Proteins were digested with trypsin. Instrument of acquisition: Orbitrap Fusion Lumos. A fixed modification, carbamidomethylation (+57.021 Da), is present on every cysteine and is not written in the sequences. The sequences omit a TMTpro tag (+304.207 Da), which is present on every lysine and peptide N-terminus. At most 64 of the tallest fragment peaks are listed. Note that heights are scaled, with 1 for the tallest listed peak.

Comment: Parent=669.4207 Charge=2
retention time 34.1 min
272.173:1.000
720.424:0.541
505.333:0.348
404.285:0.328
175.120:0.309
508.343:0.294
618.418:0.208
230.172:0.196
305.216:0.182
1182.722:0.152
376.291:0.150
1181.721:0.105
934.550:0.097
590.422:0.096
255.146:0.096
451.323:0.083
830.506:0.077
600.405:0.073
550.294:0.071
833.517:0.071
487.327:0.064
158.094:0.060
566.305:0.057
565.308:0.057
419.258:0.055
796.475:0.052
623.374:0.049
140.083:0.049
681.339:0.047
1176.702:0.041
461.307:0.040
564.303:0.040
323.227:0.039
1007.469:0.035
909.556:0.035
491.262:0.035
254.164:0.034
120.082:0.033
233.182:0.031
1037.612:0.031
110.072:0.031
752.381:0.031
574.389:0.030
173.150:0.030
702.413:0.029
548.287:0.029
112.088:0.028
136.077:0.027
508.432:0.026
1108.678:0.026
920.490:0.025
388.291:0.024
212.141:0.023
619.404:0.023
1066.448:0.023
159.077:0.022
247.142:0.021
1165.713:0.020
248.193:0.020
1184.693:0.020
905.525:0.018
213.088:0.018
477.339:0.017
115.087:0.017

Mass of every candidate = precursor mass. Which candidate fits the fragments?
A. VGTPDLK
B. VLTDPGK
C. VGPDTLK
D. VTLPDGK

Select D (VTLPDGK).

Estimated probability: 0.99
What each peak is:
- 720.424: y4
- 505.333: b2
- 404.285: b1
- 508.343: y2
- 618.418: b3
- 305.216: tag ion
- 376.291: a1
- 934.550: y6
- 590.422: a3
- 451.323: y1
- 830.506: b5
- 600.405: b3-H2O
- 833.517: y5
- 487.327: b2-H2O
- 623.374: y3
- 702.413: y4-H2O
- 213.088: internal PD
- 477.339: a2